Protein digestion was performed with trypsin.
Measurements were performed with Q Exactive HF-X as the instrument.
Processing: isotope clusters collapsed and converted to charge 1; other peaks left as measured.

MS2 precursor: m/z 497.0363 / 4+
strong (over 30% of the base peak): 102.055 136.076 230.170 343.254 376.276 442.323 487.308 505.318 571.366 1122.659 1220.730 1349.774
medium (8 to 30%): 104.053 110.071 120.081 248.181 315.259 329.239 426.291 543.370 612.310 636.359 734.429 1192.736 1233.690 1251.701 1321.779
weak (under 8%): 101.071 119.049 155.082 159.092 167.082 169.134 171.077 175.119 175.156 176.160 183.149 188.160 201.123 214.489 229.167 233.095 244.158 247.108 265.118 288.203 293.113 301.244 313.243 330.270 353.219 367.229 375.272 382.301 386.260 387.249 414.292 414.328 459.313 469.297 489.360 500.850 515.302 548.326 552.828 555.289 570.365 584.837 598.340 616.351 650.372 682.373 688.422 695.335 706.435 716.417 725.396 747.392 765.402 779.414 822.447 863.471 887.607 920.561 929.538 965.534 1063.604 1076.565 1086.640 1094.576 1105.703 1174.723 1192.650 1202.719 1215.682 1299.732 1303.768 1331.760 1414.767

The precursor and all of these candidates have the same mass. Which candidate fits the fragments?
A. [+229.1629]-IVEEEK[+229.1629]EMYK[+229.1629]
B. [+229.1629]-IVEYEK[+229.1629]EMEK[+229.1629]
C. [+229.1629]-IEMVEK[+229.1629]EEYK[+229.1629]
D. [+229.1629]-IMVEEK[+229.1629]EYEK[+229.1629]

The answer is B. How many b and y ions does each candidate match? 5 for A, 14 for B, 2 for C and 3 for D.

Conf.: secure, 99%
Peak annotations: y(1) +K[+229.1629] 376.276, y(2) +E 505.318, y(3) +M 636.359, y(4) +E 765.402, y(5) +K[+229.1629] 1122.659, y(6) +E 1251.701, y(7) +Y 1414.767, b(1) +[+229.1629]-I 343.254, b(2) +V 442.323, b(3) +E 571.366, b(4) +Y 734.429, b(5) +E 863.471, b(6) +K[+229.1629] 1220.730, b(7) +E 1349.774, y(2)-H2O 487.308, y(2)-H2O++ 244.158, y(4)-H2O 747.392, y(5)-H2O++ 552.828, y(6)-H2O 1233.690, b(4)-H2O 716.417, b(6)-H2O 1202.719, b(7)-H2O 1331.760, a(1) 315.259, a(2) 414.328, a(3) 543.370, a(4) 706.435, a(6) 1192.736, a(7) 1321.779, int. EY-CO 265.118, int. EY 293.113, int. EK[+229.1629]E-H2O 598.340, int. EK[+229.1629]E 616.351, int. YEK[+229.1629] 650.372, int. EYEK[+229.1629] 779.414, Imm-E 102.055, Imm-M 104.053, Imm-Y 136.076, cleaved tag 230.170